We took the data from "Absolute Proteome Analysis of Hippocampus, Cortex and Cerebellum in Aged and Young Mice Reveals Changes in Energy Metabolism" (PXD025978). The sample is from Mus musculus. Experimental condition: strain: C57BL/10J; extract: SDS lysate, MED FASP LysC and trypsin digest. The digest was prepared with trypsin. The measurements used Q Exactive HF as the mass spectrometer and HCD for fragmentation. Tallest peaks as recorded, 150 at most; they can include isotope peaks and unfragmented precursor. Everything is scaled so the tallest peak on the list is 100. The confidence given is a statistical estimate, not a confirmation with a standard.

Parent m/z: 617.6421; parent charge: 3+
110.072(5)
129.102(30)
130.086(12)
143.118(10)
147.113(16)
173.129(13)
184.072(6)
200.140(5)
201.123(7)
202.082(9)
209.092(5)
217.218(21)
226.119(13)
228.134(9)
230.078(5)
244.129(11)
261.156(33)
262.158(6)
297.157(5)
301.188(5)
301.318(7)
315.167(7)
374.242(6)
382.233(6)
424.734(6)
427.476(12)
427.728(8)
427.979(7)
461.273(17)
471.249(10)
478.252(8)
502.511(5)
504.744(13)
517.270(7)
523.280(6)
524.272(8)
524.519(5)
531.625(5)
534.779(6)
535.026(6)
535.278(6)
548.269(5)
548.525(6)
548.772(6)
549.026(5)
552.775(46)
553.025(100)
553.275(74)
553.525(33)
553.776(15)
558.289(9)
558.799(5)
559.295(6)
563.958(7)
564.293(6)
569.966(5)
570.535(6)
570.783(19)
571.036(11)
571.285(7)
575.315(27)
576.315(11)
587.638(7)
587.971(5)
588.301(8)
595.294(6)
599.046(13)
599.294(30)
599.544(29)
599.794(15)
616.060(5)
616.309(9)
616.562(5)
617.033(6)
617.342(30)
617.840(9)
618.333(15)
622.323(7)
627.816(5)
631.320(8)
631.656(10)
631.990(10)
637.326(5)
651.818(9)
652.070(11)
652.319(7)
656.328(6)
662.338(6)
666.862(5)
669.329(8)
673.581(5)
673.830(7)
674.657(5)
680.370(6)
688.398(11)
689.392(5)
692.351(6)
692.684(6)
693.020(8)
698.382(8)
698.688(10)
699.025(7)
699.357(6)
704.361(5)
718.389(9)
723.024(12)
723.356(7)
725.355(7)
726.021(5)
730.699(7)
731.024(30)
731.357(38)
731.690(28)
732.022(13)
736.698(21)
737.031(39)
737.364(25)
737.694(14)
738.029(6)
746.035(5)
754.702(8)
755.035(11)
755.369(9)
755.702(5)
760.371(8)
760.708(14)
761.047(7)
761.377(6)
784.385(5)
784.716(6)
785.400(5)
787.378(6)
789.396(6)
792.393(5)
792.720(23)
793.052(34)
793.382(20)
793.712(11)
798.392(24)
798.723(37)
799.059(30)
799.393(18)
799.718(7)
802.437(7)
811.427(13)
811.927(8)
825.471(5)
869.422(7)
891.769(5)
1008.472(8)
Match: NDGEIRFGNPAELHGPK, probability 0.90
Monoisotopic mass: 1849.9071 Da
Mass error: -1.4 ppm
Bonds covered: 6 of 16
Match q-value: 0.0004
Protein: RalBP1-associated Eps domain-containing protein 2 (Reps2, Q80XA6)
Order not shown by the fragments: N1-D2, G3-E4, I5-N9, P10-A11, E12-H14, G15-P16
Annotated peaks: 110.072 (immonium H), 129.102 (y1-H2O), 130.086 (y1-NH3), 147.113 (y1), 202.082 (a2), 230.078 (b2), 301.188 (y3), 424.734 (y8++), 680.370 (y6), 718.389 (y13++), 811.427 (y15++), 811.927 (y15++ 13C)